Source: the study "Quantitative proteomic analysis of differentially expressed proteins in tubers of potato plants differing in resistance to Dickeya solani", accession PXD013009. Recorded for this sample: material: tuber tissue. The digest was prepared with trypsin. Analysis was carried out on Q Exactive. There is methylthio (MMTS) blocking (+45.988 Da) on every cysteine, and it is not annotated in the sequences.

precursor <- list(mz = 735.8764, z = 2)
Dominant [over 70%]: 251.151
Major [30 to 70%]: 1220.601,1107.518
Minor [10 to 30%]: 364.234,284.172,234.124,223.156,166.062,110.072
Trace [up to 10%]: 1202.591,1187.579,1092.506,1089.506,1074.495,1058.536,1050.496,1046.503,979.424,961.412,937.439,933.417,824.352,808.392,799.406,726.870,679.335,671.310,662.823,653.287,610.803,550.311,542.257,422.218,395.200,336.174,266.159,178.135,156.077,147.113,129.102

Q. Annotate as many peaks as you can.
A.
110.072,H immonium
129.102,y1-H2O
147.113,y1
223.156,a2
251.151,b2
266.159,y2-H2O
284.172,y2
364.234,b3
395.200,y3-H2O
542.257,y4
610.803,y11++
653.287,y5-H2O
662.823,b12++
679.335,y12++
726.870,prec-H2O++
1050.496,y9
1058.536,b10
1089.506,y10-H2O
1107.518,y10
1187.579,b11
1202.591,y11-H2O
1220.601,y11

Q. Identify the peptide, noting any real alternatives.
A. LHIGGGHKEEEHK
Confidence in the match: 0.99
Other contenders: none in contention